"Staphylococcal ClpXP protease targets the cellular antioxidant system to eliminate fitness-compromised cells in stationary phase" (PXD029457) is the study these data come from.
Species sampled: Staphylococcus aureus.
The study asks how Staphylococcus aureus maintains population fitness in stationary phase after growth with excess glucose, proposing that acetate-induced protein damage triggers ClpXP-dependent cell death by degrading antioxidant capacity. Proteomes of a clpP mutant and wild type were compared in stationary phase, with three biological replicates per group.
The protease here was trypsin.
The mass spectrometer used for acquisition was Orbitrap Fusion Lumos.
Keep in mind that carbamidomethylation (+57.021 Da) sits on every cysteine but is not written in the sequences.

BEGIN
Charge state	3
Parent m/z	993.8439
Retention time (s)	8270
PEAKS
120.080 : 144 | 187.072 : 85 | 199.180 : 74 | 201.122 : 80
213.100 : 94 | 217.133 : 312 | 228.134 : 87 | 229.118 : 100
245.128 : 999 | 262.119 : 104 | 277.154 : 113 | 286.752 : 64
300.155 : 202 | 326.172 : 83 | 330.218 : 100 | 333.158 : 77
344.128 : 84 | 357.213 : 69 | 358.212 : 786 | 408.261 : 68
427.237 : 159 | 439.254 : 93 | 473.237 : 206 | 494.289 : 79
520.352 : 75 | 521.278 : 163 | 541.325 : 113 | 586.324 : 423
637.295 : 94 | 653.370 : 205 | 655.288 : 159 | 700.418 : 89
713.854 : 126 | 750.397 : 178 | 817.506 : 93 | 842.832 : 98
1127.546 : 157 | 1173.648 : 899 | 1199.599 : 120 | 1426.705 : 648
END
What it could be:
  DALLEELNKGDLDLIILNFANPDMVGH [possible, 60%]
Peaks accounted for:
- imm(F), 120.080
- b2, 187.072
- y2, 213.100
- b3, 300.155
- y6, 655.288
- b13²⁺, 713.854
- b13, 1426.705